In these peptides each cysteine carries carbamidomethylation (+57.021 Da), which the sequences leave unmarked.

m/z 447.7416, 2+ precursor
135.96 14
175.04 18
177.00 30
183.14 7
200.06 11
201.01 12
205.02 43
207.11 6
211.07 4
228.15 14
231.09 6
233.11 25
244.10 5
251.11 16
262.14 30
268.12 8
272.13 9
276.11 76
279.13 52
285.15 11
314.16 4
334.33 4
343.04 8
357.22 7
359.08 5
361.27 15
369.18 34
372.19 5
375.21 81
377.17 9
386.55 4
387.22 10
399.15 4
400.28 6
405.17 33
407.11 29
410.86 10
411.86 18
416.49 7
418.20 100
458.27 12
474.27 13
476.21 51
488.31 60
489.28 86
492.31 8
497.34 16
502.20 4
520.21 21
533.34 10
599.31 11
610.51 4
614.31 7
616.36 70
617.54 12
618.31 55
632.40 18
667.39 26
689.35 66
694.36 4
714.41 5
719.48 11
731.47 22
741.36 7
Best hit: YDQLVTR, probability 0.99
Elemental formula: C39H63N11O13
Precursor error: +8.9 ppm
Matched intensity: 34%
Backbone bonds with an ion: 6 of 6
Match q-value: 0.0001
Order not fixed by the main ion series: none
Peak annotations: y1 175.04, a2 251.11, y2 276.11, b2 279.13, y3 375.21, b3 407.11, y4 488.31, b4-H2O 502.20, b4 520.21, y5-NH3 599.31, y5 616.36, y5 13C 617.54, y6-NH3 714.41, y6 731.47

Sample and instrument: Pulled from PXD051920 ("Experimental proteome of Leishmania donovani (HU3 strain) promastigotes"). Sample species: Leishmania donovani. Sample conditions: strain: HU3; material: promastigote cells; time: mid-logarithmic growth phase; medium: RPMI with 10% fetal bovine serum and hemin. Cleaved with trypsin. MS/MS acquired on LTQ Orbitrap Velos. The fragment scans are low resolution (about ±0.5 m/z).